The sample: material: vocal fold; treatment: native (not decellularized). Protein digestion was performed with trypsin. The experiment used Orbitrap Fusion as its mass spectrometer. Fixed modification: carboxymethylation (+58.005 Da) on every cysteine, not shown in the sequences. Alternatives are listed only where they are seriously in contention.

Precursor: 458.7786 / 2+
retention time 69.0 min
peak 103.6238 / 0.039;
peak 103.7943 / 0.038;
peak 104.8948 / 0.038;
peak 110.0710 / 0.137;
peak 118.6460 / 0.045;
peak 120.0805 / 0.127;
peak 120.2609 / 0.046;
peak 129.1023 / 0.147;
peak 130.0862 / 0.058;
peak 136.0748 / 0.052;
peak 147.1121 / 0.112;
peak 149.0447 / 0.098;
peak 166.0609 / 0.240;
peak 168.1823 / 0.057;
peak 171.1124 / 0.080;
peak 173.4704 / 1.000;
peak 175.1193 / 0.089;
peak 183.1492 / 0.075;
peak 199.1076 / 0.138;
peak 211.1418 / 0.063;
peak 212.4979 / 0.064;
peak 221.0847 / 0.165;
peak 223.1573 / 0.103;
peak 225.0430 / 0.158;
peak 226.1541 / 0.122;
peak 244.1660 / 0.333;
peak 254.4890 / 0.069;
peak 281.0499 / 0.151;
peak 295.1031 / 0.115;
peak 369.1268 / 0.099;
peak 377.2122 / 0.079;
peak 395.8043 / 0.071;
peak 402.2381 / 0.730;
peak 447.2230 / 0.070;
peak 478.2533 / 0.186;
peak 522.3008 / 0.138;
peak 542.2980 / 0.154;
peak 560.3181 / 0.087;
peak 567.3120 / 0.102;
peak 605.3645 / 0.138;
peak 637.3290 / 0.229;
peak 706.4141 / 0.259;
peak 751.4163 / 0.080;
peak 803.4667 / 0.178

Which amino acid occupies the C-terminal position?
K, that is, lysine.

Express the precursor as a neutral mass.
Taking the proton mass 1.00728 off the m/z and then multiplying by 2 gives 915.543 Da.

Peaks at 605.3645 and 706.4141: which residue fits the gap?
The step is 101.0496; threonine (T) has residue mass 101.0477 and matches it.

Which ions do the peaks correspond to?
402.2381 -> y7^2, 244.1660 -> y2, 706.4141 -> y6, 803.4667 -> y7, 542.2980 -> b5-H2O, 129.1023 -> y1-H2O, 605.3645 -> y5, 120.0805 -> imm. F, 226.1541 -> y2-H2O, 147.1121 -> y1, 560.3181 -> b5, 183.1492 -> a2, 447.2230 -> internal PTFT, 211.1418 -> b2, 130.0862 -> y1-NH3

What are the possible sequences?
IPTFTIPK, probability 99%

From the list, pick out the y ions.
y1, y2, y5, y6 and y7.

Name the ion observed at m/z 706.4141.
For m/z 706.4141, the assignment is y6: the last 6 residues (TFTIPK), charge 1+.

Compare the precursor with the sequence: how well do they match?
Calculated m/z 458.7788 implies an error of -0.3 ppm.

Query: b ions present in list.
b2 and b5.